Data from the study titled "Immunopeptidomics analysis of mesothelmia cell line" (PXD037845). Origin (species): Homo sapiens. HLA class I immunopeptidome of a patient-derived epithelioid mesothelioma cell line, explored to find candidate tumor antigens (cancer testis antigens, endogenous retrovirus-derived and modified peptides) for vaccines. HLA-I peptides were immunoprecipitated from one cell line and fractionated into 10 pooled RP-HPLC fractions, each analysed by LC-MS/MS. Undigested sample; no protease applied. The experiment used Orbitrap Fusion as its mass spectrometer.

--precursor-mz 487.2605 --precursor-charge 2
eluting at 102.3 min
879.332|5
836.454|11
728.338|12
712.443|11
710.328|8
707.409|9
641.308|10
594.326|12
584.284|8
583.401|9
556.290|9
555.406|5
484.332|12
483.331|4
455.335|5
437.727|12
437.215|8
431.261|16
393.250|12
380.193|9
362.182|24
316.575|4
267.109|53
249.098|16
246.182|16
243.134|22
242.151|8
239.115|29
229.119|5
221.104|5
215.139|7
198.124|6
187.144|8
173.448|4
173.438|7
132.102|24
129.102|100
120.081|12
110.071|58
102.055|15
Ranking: {"HEIGFGSKV": "confident"}
Modifications: none
Chemical formula: C44H68N12O13
Monoisotopic mass: 972.5029 Da
Error: +3.7 ppm
Share of listed intensity explained: 57%
Neutral mass: 972.506 Da
Order not fixed by the main ion series: K8-V9
Explained peaks: 102.055 [Imm-E]; 110.071 [Imm-H]; 120.081 [Imm-F]; 215.139 [int(EI-CO)]; 239.115 [a2]; 243.134 [int(EI)]; 246.182 [y2]; 249.098 [b2-H2O]; 267.109 [b2]; 362.182 [b3-H2O]; 380.193 [b3]; 437.215 [b4]; 556.290 [a5]; 584.284 [b5]; 594.326 [y6]; 641.308 [b6]; 707.409 [y7]; 710.328 [b7-H2O]; 728.338 [b7]; 836.454 [y8]